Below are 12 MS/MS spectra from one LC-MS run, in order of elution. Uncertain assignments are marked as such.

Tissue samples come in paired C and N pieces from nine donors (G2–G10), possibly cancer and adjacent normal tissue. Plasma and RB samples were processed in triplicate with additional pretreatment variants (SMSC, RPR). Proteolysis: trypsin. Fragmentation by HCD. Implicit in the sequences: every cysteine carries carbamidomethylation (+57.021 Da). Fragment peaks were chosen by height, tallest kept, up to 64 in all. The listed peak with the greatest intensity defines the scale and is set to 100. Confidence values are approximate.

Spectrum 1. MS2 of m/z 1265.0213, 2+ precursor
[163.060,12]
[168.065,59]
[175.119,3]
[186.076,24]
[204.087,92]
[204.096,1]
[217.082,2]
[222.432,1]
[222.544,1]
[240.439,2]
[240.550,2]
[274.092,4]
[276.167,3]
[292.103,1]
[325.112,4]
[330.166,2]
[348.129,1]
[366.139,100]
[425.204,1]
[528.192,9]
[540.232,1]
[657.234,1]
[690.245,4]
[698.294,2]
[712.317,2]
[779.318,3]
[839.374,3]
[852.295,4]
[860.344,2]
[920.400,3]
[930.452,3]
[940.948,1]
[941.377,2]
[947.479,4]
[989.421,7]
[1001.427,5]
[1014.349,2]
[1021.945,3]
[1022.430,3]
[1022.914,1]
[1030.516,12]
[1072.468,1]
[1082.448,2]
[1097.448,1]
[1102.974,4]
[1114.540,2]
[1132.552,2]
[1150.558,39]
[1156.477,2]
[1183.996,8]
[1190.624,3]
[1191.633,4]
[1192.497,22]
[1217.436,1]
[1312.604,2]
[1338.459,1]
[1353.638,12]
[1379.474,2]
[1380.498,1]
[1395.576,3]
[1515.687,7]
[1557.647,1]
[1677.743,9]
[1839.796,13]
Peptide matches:
1) SELVNETR with an N-glycan of about 1582 Da, composition not settled 0.90
Marked peaks:
[163.060,12] <?>
[168.065,59] <HexNAc-2H2O oxonium>
[175.119,3] <y_1>
[186.076,24] <HexNAc-H2O oxonium>
[204.087,92] <HexNAc oxonium>
[204.096,1] <?>
[217.082,2] <b_2>
[222.432,1] <?>
[222.544,1] <?>
[240.439,2] <?>
[240.550,2] <?>
[274.092,4] <?>
[276.167,3] <y_2>
[292.103,1] <?>
[325.112,4] <?>
[330.166,2] <b_3>
[348.129,1] <?>
[366.139,100] <HexHexNAc oxonium>
[425.204,1] <?>
[528.192,9] <Hex2HexNAc oxonium>
[540.232,1] <?>
[657.234,1] <?>
[690.245,4] <?>
[698.294,2] <?>
[712.317,2] <?>
[779.318,3] <?>
[839.374,3] <Y4²⁺>
[852.295,4] <?>
[860.344,2] <?>
[920.400,3] <Y5²⁺>
[930.452,3] <?>
[940.948,1] <?>
[941.377,2] <?>
[947.479,4] <Y0>
[989.421,7] <?>
[1001.427,5] <?>
[1014.349,2] <?>
[1021.945,3] <?>
[1022.430,3] <?>
[1022.914,1] <?>
[1030.516,12] <?>
[1072.468,1] <?>
[1082.448,2] <?>
[1097.448,1] <?>
[1102.974,4] <?>
[1114.540,2] <?>
[1132.552,2] <?>
[1150.558,39] <Y1>
[1156.477,2] <?>
[1183.996,8] <?>
[1190.624,3] <?>
[1191.633,4] <?>
[1192.497,22] <?>
[1217.436,1] <?>
[1312.604,2] <?>
[1338.459,1] <?>
[1353.638,12] <Y2>
[1379.474,2] <?>
[1380.498,1] <?>
[1395.576,3] <?>
[1515.687,7] <Y3>
[1557.647,1] <?>
[1677.743,9] <Y4>
[1839.796,13] <Y5>

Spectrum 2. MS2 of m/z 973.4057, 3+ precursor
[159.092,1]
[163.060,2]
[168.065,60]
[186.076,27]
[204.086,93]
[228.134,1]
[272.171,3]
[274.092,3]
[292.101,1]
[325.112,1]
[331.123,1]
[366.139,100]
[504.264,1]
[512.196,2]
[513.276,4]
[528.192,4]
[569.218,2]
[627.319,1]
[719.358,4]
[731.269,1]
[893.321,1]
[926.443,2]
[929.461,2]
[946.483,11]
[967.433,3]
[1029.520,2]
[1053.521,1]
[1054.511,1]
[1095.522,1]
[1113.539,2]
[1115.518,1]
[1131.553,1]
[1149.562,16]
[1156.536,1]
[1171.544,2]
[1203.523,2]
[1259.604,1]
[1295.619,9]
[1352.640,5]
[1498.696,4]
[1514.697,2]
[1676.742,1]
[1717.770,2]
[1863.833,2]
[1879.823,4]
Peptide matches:
1) NISQDLEK, glycosylated (about 1972 Da of glycan, composition uncertain) 0.90
Marked peaks:
[159.092,1] <?>
[163.060,2] <?>
[168.065,60] <HexNAc-2H2O oxonium>
[186.076,27] <HexNAc-H2O oxonium>
[204.086,93] <HexNAc oxonium>
[228.134,1] <b_2>
[272.171,3] <?>
[274.092,3] <?>
[292.101,1] <?>
[325.112,1] <?>
[331.123,1] <int SQD>
[366.139,100] <HexHexNAc oxonium>
[504.264,1] <y_4>
[512.196,2] <HexHexNAcFuc oxonium>
[513.276,4] <?>
[528.192,4] <Hex2HexNAc oxonium>
[569.218,2] <?>
[627.319,1] <?>
[719.358,4] <y_6>
[731.269,1] <?>
[893.321,1] <?>
[926.443,2] <?>
[929.461,2] <?>
[946.483,11] <Y0>
[967.433,3] <?>
[1029.520,2] <?>
[1053.521,1] <?>
[1054.511,1] <?>
[1095.522,1] <?>
[1113.539,2] <?>
[1115.518,1] <?>
[1131.553,1] <?>
[1149.562,16] <Y1>
[1156.536,1] <?>
[1171.544,2] <?>
[1203.523,2] <?>
[1259.604,1] <?>
[1295.619,9] <Y1+Fuc>
[1352.640,5] <Y2>
[1498.696,4] <Y2+Fuc>
[1514.697,2] <Y3>
[1676.742,1] <Y4>
[1717.770,2] <?>
[1863.833,2] <?>
[1879.823,4] <?>

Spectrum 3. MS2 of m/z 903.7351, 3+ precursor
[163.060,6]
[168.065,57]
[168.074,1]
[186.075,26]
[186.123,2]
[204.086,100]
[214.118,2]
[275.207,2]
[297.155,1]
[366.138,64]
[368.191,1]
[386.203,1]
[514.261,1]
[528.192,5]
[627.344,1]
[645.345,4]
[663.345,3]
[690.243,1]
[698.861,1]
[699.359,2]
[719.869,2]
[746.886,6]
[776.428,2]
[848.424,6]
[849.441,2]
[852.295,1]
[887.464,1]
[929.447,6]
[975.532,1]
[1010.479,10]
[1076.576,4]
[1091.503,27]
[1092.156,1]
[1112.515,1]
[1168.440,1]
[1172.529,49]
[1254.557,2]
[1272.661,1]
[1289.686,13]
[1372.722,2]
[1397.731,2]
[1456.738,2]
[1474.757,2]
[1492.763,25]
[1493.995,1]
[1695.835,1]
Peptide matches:
1) N(HexNAc3Hex5)VTAQICIDKK 0.90
Marked peaks:
[163.060,6] <?>
[168.065,57] <HexNAc-2H2O oxonium>
[168.074,1] <?>
[186.075,26] <HexNAc-H2O oxonium>
[186.123,2] <a_2>
[204.086,100] <HexNAc oxonium>
[214.118,2] <b_2>
[275.207,2] <y_2>
[297.155,1] <b_3-H2O>
[366.138,64] <HexHexNAc oxonium>
[368.191,1] <b_4-H2O>
[386.203,1] <b_4>
[514.261,1] <b_5>
[528.192,5] <Hex2HexNAc oxonium>
[627.344,1] <b_6>
[645.345,4] <?>
[663.345,3] <y_5>
[690.243,1] <?>
[698.861,1] <?>
[699.359,2] <?>
[719.869,2] <?>
[746.886,6] <Y1²⁺>
[776.428,2] <y_6>
[848.424,6] <Y2²⁺>
[849.441,2] <?>
[852.295,1] <?>
[887.464,1] <y_7-NH3>
[929.447,6] <Y3²⁺>
[975.532,1] <y_8>
[1010.479,10] <Y4²⁺>
[1076.576,4] <y_9>
[1091.503,27] <Y5²⁺>
[1092.156,1] <?>
[1112.515,1] <?>
[1168.440,1] <?>
[1172.529,49] <?>
[1254.557,2] <?>
[1272.661,1] <?>
[1289.686,13] <Y0>
[1372.722,2] <?>
[1397.731,2] <?>
[1456.738,2] <?>
[1474.757,2] <?>
[1492.763,25] <Y1>
[1493.995,1] <?>
[1695.835,1] <Y2>

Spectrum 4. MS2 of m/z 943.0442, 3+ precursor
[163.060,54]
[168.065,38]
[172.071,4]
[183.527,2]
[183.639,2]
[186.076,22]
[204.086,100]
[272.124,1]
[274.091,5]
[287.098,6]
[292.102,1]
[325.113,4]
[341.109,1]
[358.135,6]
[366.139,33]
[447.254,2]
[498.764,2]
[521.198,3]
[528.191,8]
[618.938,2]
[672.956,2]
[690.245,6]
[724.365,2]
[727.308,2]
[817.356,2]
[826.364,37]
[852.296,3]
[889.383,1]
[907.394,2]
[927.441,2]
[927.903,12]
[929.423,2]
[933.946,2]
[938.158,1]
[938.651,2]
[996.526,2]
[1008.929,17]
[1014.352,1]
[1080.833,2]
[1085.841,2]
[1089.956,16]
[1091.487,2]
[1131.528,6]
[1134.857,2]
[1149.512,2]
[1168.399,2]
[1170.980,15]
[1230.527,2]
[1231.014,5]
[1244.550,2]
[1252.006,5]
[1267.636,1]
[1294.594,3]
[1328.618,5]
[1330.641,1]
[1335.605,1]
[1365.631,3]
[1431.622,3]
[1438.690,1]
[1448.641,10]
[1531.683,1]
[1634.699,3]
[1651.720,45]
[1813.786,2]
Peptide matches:
1) NGDAYGFYNNSVK with an N-glycan of about 1378 Da, composition not settled 0.90
Marked peaks:
[163.060,54] <?>
[168.065,38] <HexNAc-2H2O oxonium>
[172.071,4] <b_2>
[183.527,2] <?>
[183.639,2] <?>
[186.076,22] <HexNAc-H2O oxonium>
[204.086,100] <HexNAc oxonium>
[272.124,1] <?>
[274.091,5] <?>
[287.098,6] <b_3>
[292.102,1] <?>
[325.113,4] <?>
[341.109,1] <b_4-NH3>
[358.135,6] <b_4>
[366.139,33] <HexHexNAc oxonium>
[447.254,2] <y_4>
[498.764,2] <?>
[521.198,3] <b_5>
[528.191,8] <Hex2HexNAc oxonium>
[618.938,2] <Y2³⁺>
[672.956,2] <Y3³⁺>
[690.245,6] <?>
[724.365,2] <y_6>
[727.308,2] <?>
[817.356,2] <?>
[826.364,37] <Y1²⁺>
[852.296,3] <?>
[889.383,1] <?>
[907.394,2] <?>
[927.441,2] <?>
[927.903,12] <Y2²⁺>
[929.423,2] <?>
[933.946,2] <?>
[938.158,1] <?>
[938.651,2] <?>
[996.526,2] <?>
[1008.929,17] <Y3²⁺>
[1014.352,1] <?>
[1080.833,2] <?>
[1085.841,2] <?>
[1089.956,16] <Y4²⁺>
[1091.487,2] <?>
[1131.528,6] <?>
[1134.857,2] <?>
[1149.512,2] <?>
[1168.399,2] <?>
[1170.980,15] <Y5²⁺>
[1230.527,2] <?>
[1231.014,5] <?>
[1244.550,2] <?>
[1252.006,5] <?>
[1267.636,1] <?>
[1294.594,3] <?>
[1328.618,5] <?>
[1330.641,1] <?>
[1335.605,1] <?>
[1365.631,3] <?>
[1431.622,3] <?>
[1438.690,1] <?>
[1448.641,10] <Y0>
[1531.683,1] <?>
[1634.699,3] <?>
[1651.720,45] <Y1>
[1813.786,2] <?>

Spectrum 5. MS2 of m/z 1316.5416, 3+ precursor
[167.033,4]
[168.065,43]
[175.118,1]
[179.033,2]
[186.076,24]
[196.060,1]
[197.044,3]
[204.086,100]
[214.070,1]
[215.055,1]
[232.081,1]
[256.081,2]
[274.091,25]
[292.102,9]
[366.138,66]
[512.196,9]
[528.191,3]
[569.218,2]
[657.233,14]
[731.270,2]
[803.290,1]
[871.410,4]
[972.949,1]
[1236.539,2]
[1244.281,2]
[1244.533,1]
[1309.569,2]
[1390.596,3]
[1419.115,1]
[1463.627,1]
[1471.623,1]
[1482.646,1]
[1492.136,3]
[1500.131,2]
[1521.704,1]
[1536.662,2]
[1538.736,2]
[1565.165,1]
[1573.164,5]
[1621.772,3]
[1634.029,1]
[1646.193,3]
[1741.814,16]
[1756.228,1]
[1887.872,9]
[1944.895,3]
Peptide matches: not identified

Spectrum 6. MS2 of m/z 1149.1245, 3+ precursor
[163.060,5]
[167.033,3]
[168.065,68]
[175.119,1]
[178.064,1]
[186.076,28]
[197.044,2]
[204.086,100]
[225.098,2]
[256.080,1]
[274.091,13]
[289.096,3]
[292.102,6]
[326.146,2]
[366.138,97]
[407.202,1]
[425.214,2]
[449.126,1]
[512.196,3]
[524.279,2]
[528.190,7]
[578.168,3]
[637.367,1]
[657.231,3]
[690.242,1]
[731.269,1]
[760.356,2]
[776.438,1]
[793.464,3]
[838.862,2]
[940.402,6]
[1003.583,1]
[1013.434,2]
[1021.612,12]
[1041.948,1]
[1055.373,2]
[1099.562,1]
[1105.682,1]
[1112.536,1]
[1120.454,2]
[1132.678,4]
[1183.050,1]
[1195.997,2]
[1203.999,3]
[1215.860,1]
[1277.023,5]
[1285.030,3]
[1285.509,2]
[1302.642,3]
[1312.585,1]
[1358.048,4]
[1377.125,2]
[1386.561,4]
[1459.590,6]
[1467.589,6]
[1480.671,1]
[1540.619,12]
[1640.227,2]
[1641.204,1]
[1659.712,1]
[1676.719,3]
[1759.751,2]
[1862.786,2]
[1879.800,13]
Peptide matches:
1) CQCEPGFQLGPNNR with an N-glycan of about 1769 Da, composition not settled 0.90
Marked peaks:
[163.060,5] <?>
[167.033,3] <?>
[168.065,68] <HexNAc-2H2O oxonium>
[175.119,1] <y_1>
[178.064,1] <?>
[186.076,28] <HexNAc-H2O oxonium>
[197.044,2] <?>
[204.086,100] <HexNAc oxonium>
[225.098,2] <?>
[256.080,1] <?>
[274.091,13] <?>
[289.096,3] <b_2>
[292.102,6] <?>
[326.146,2] <int PNN>
[366.138,97] <HexHexNAc oxonium>
[407.202,1] <?>
[425.214,2] <?>
[449.126,1] <b_3>
[512.196,3] <HexHexNAcFuc oxonium>
[524.279,2] <?>
[528.190,7] <Hex2HexNAc oxonium>
[578.168,3] <b_4>
[637.367,1] <?>
[657.231,3] <?>
[690.242,1] <?>
[731.269,1] <?>
[760.356,2] <?>
[776.438,1] <?>
[793.464,3] <?>
[838.862,2] <Y0²⁺>
[940.402,6] <Y1²⁺>
[1003.583,1] <?>
[1013.434,2] <Y1+Fuc²⁺>
[1021.612,12] <?>
[1041.948,1] <Y2²⁺>
[1055.373,2] <?>
[1099.562,1] <y_10>
[1105.682,1] <?>
[1112.536,1] <?>
[1120.454,2] <b_9>
[1132.678,4] <?>
[1183.050,1] <?>
[1195.997,2] <?>
[1203.999,3] <Y4²⁺>
[1215.860,1] <?>
[1277.023,5] <?>
[1285.030,3] <Y5²⁺>
[1285.509,2] <?>
[1302.642,3] <?>
[1312.585,1] <?>
[1358.048,4] <?>
[1377.125,2] <?>
[1386.561,4] <?>
[1459.590,6] <?>
[1467.589,6] <?>
[1480.671,1] <?>
[1540.619,12] <?>
[1640.227,2] <?>
[1641.204,1] <?>
[1659.712,1] <?>
[1676.719,3] <Y0>
[1759.751,2] <?>
[1862.786,2] <?>
[1879.800,13] <Y1>

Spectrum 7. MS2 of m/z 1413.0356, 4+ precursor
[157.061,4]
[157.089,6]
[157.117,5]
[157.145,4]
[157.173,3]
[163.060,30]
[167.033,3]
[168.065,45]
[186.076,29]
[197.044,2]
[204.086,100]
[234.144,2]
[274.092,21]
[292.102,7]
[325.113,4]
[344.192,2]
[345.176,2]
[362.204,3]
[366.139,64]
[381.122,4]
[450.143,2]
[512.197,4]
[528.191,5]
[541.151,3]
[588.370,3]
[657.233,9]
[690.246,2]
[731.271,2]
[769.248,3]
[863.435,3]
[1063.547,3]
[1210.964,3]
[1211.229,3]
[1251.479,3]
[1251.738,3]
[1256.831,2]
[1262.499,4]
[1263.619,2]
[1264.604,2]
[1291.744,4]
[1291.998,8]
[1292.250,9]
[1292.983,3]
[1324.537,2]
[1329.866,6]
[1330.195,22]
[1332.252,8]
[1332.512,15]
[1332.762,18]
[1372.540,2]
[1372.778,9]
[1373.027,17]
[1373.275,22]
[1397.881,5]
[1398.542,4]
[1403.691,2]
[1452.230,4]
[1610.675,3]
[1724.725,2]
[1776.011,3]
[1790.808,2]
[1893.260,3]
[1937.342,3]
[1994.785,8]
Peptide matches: unidentified

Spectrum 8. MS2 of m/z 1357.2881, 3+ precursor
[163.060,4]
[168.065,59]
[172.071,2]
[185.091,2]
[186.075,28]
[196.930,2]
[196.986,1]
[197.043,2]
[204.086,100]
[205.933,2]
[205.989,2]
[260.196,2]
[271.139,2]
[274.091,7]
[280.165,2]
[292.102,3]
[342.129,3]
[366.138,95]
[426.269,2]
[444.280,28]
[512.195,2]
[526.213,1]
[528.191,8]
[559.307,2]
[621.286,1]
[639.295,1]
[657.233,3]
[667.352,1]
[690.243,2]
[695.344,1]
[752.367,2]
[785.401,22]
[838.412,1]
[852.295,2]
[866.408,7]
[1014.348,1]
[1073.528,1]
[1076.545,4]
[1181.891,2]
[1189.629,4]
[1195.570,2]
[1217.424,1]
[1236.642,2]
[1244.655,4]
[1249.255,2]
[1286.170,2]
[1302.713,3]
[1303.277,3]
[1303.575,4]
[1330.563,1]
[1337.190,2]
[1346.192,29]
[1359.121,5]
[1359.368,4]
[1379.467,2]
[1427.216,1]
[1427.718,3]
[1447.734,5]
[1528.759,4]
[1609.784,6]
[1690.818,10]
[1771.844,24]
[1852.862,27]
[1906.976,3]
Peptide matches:
1) GNVISSHGNPILLNSSIPEDPSIK carrying about 1582 Da of N-glycan of unsettled composition 0.90
Marked peaks:
[163.060,4] <?>
[168.065,59] <HexNAc-2H2O oxonium>
[172.071,2] <b_2>
[185.091,2] <int PS>
[186.075,28] <HexNAc-H2O oxonium>
[196.930,2] <?>
[196.986,1] <?>
[197.043,2] <?>
[204.086,100] <HexNAc oxonium>
[205.933,2] <?>
[205.989,2] <?>
[260.196,2] <y_2>
[271.139,2] <b_3>
[274.091,7] <?>
[280.165,2] <?>
[292.102,3] <?>
[342.129,3] <int PED>
[366.138,95] <HexHexNAc oxonium>
[426.269,2] <y_4-H2O>
[444.280,28] <y_4>
[512.195,2] <?>
[526.213,1] <int PEDPS>
[528.191,8] <Hex2HexNAc oxonium>
[559.307,2] <y_5>
[621.286,1] <?>
[639.295,1] <int PEDPSI>
[657.233,3] <?>
[667.352,1] <a_7>
[690.243,2] <?>
[695.344,1] <b_7>
[752.367,2] <b_8>
[785.401,22] <y_7>
[838.412,1] <a_9>
[852.295,2] <?>
[866.408,7] <b_9>
[1014.348,1] <?>
[1073.528,1] <Y4³⁺>
[1076.545,4] <b_11>
[1181.891,2] <?>
[1189.629,4] <b_12>
[1195.570,2] <?>
[1217.424,1] <?>
[1236.642,2] <?>
[1244.655,4] <Y0²⁺>
[1249.255,2] <?>
[1286.170,2] <?>
[1302.713,3] <b_13>
[1303.277,3] <?>
[1303.575,4] <?>
[1330.563,1] <?>
[1337.190,2] <?>
[1346.192,29] <Y1²⁺>
[1359.121,5] <?>
[1359.368,4] <?>
[1379.467,2] <?>
[1427.216,1] <?>
[1427.718,3] <?>
[1447.734,5] <Y2²⁺>
[1528.759,4] <Y3²⁺>
[1609.784,6] <Y4²⁺>
[1690.818,10] <Y5²⁺>
[1771.844,24] <?>
[1852.862,27] <?>
[1906.976,3] <?>

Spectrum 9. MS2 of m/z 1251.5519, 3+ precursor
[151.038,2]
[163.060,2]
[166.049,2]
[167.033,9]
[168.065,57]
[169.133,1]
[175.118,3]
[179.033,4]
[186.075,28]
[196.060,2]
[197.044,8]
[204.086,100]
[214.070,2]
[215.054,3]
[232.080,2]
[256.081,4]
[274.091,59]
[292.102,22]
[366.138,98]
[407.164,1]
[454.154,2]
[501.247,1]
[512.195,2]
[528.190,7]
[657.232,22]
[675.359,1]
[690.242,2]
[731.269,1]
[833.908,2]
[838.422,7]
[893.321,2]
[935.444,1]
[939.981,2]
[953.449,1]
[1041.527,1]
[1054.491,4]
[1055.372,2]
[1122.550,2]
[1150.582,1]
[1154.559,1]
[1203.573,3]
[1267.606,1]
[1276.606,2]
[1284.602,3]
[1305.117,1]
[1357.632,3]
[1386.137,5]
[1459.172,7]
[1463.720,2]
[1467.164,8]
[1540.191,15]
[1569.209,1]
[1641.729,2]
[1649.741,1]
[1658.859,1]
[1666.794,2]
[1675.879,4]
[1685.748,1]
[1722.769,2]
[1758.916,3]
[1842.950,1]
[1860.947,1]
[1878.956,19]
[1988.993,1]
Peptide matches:
1) VLPVNVTDYCQLVR carrying about 2077 Da of N-glycan of unsettled composition 0.90
Marked peaks:
[151.038,2] <?>
[163.060,2] <?>
[166.049,2] <?>
[167.033,9] <?>
[168.065,57] <HexNAc-2H2O oxonium>
[169.133,1] <?>
[175.118,3] <y_1>
[179.033,4] <?>
[186.075,28] <HexNAc-H2O oxonium>
[196.060,2] <?>
[197.044,8] <?>
[204.086,100] <HexNAc oxonium>
[214.070,2] <?>
[215.054,3] <?>
[232.080,2] <?>
[256.081,4] <?>
[274.091,59] <?>
[292.102,22] <?>
[366.138,98] <HexHexNAc oxonium>
[407.164,1] <?>
[454.154,2] <?>
[501.247,1] <int CQLV>
[512.195,2] <HexHexNAcFuc oxonium>
[528.190,7] <Hex2HexNAc oxonium>
[657.232,22] <?>
[675.359,1] <y_5>
[690.242,2] <?>
[731.269,1] <?>
[833.908,2] <?>
[838.422,7] <y_6>
[893.321,2] <?>
[935.444,1] <y_7-H2O>
[939.981,2] <Y1²⁺>
[953.449,1] <y_7>
[1041.527,1] <Y2²⁺>
[1054.491,4] <y_8>
[1055.372,2] <?>
[1122.550,2] <Y3²⁺>
[1150.582,1] <?>
[1154.559,1] <?>
[1203.573,3] <Y4²⁺>
[1267.606,1] <y_10>
[1276.606,2] <?>
[1284.602,3] <Y5²⁺>
[1305.117,1] <?>
[1357.632,3] <?>
[1386.137,5] <?>
[1459.172,7] <?>
[1463.720,2] <y_12>
[1467.164,8] <?>
[1540.191,15] <?>
[1569.209,1] <?>
[1641.729,2] <?>
[1649.741,1] <?>
[1658.859,1] <?>
[1666.794,2] <?>
[1675.879,4] <Y0>
[1685.748,1] <?>
[1722.769,2] <?>
[1758.916,3] <?>
[1842.950,1] <?>
[1860.947,1] <?>
[1878.956,19] <Y1>
[1988.993,1] <?>

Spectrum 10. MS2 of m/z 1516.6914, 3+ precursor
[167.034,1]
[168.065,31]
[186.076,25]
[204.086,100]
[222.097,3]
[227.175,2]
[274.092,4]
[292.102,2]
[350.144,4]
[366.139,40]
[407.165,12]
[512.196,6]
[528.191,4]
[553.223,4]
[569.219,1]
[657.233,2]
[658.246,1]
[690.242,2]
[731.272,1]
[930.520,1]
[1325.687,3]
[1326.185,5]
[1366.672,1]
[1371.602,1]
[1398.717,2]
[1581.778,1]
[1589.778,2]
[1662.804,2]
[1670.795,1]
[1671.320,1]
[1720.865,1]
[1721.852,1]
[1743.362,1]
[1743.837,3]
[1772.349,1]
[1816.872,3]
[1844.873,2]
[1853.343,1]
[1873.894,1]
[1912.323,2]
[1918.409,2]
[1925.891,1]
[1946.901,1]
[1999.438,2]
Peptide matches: none found

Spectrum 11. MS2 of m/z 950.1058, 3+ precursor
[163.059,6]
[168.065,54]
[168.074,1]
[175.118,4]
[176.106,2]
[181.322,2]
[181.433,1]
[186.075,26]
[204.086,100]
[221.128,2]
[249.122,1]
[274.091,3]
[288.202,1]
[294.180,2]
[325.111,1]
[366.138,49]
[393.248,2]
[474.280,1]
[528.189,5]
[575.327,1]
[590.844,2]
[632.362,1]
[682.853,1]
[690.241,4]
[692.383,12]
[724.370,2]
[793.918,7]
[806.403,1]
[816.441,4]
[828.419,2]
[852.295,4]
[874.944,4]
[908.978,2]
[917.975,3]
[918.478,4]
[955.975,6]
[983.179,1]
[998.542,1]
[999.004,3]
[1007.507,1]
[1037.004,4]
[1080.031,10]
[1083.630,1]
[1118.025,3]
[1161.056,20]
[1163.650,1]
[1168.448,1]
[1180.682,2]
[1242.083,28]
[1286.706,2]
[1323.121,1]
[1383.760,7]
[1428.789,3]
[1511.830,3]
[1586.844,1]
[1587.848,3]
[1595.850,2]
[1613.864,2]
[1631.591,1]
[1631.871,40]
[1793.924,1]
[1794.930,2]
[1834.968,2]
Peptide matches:
1) FTPPVVN(HexNAc3Hex5)VTWLR 0.90
Marked peaks:
[163.059,6] <?>
[168.065,54] <HexNAc-2H2O oxonium>
[168.074,1] <?>
[175.118,4] <y_1>
[176.106,2] <?>
[181.322,2] <?>
[181.433,1] <?>
[186.075,26] <HexNAc-H2O oxonium>
[204.086,100] <HexNAc oxonium>
[221.128,2] <a_2>
[249.122,1] <b_2>
[274.091,3] <?>
[288.202,1] <y_2>
[294.180,2] <int PPV>
[325.111,1] <?>
[366.138,49] <HexHexNAc oxonium>
[393.248,2] <int PPVV>
[474.280,1] <y_3>
[528.189,5] <Hex2HexNAc oxonium>
[575.327,1] <y_4>
[590.844,2] <y_10²⁺>
[632.362,1] <y_11-H2O²⁺>
[682.853,1] <?>
[690.241,4] <?>
[692.383,12] <?>
[724.370,2] <?>
[793.918,7] <?>
[806.403,1] <?>
[816.441,4] <Y1²⁺>
[828.419,2] <?>
[852.295,4] <?>
[874.944,4] <?>
[908.978,2] <?>
[917.975,3] <Y2²⁺>
[918.478,4] <Y2²⁺ iso1>
[955.975,6] <?>
[983.179,1] <?>
[998.542,1] <?>
[999.004,3] <Y3²⁺>
[1007.507,1] <?>
[1037.004,4] <?>
[1080.031,10] <Y4²⁺>
[1083.630,1] <y_9>
[1118.025,3] <?>
[1161.056,20] <Y5²⁺>
[1163.650,1] <y_10-NH3>
[1168.448,1] <?>
[1180.682,2] <y_10>
[1242.083,28] <?>
[1286.706,2] <?>
[1323.121,1] <?>
[1383.760,7] <?>
[1428.789,3] <Y0>
[1511.830,3] <?>
[1586.844,1] <?>
[1587.848,3] <?>
[1595.850,2] <?>
[1613.864,2] <?>
[1631.591,1] <?>
[1631.871,40] <Y1>
[1793.924,1] <?>
[1794.930,2] <?>
[1834.968,2] <Y2>

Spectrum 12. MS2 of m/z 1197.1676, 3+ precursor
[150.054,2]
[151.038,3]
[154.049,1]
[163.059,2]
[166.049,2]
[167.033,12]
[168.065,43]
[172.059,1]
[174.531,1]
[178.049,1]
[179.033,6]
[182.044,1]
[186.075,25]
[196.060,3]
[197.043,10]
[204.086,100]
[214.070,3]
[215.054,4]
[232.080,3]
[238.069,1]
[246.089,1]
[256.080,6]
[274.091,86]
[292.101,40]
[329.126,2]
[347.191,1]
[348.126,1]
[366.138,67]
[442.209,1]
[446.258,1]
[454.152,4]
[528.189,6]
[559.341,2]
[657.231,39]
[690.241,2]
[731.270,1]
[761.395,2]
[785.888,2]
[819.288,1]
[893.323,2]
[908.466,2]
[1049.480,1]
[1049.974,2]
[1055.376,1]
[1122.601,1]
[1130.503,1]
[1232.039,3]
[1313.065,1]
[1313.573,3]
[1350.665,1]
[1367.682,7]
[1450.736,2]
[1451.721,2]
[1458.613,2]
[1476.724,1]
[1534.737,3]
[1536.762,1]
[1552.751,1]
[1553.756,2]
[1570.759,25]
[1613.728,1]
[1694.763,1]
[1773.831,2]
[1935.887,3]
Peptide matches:
1) NMTLFSDLVAEK carrying about 2222 Da of N-glycan of unsettled composition 0.90
Marked peaks:
[150.054,2] <?>
[151.038,3] <?>
[154.049,1] <?>
[163.059,2] <?>
[166.049,2] <?>
[167.033,12] <?>
[168.065,43] <HexNAc-2H2O oxonium>
[172.059,1] <?>
[174.531,1] <?>
[178.049,1] <?>
[179.033,6] <?>
[182.044,1] <?>
[186.075,25] <HexNAc-H2O oxonium>
[196.060,3] <?>
[197.043,10] <?>
[204.086,100] <HexNAc oxonium>
[214.070,3] <?>
[215.054,4] <?>
[232.080,3] <?>
[238.069,1] <?>
[246.089,1] <b_2>
[256.080,6] <?>
[274.091,86] <NeuAc-H2O oxonium>
[292.101,40] <NeuAc oxonium>
[329.126,2] <b_3-H2O>
[347.191,1] <y_3>
[348.126,1] <?>
[366.138,67] <HexHexNAc oxonium>
[442.209,1] <b_4-H2O>
[446.258,1] <y_4>
[454.152,4] <?>
[528.189,6] <Hex2HexNAc oxonium>
[559.341,2] <y_5>
[657.231,39] <HexHexNAcNeuAc oxonium>
[690.241,2] <?>
[731.270,1] <?>
[761.395,2] <y_7>
[785.888,2] <Y1²⁺>
[819.288,1] <?>
[893.323,2] <?>
[908.466,2] <y_8>
[1049.480,1] <Y4²⁺>
[1049.974,2] <Y4²⁺ iso1>
[1055.376,1] <?>
[1122.601,1] <y_10>
[1130.503,1] <Y5²⁺>
[1232.039,3] <?>
[1313.065,1] <?>
[1313.573,3] <?>
[1350.665,1] <?>
[1367.682,7] <Y0>
[1450.736,2] <?>
[1451.721,2] <?>
[1458.613,2] <?>
[1476.724,1] <?>
[1534.737,3] <?>
[1536.762,1] <?>
[1552.751,1] <?>
[1553.756,2] <?>
[1570.759,25] <Y1>
[1613.728,1] <?>
[1694.763,1] <?>
[1773.831,2] <Y2>
[1935.887,3] <Y3>